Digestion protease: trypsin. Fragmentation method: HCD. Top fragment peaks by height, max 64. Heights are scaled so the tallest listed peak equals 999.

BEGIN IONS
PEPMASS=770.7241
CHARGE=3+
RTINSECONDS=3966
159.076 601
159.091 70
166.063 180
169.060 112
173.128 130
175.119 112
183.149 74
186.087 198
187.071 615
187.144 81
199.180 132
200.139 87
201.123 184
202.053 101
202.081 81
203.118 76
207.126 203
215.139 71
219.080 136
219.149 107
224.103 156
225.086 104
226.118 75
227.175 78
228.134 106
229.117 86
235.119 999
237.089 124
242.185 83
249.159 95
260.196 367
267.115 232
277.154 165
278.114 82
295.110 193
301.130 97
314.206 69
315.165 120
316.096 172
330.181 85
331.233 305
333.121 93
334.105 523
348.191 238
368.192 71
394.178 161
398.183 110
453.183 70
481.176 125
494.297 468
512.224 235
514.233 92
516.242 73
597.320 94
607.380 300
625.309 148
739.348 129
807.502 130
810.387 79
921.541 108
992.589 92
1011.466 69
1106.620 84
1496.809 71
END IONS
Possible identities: {"N(+0.98)AM(+15.99)FVPHYNLNANSIIYALK": "50%", "N(+0.98)AM(+15.99)FVPHYNLNANSILYALK": "50%"}
Precursor neutral mass: 2309.150 Da
Matched peaks (best match):
260.196 → y2
331.233 → y3
494.297 → y4
607.380 → y5
807.502 → y7
921.541 → y8
1106.620 → y10
1496.809 → y13
187.071 → b2
334.105 → b3
481.176 → b4
242.185 → y2-18
314.206 → y3-17
169.060 → b2-18
316.096 → b3-18
516.242 → b5-64
159.076 → a2
453.183 → a4
315.165 → int NSI
348.191 → int IYA
394.178 → int M(+15.99)FV
398.183 → int PHY
512.224 → int PHYN
625.309 → int PHYNL
739.348 → int PHYNLN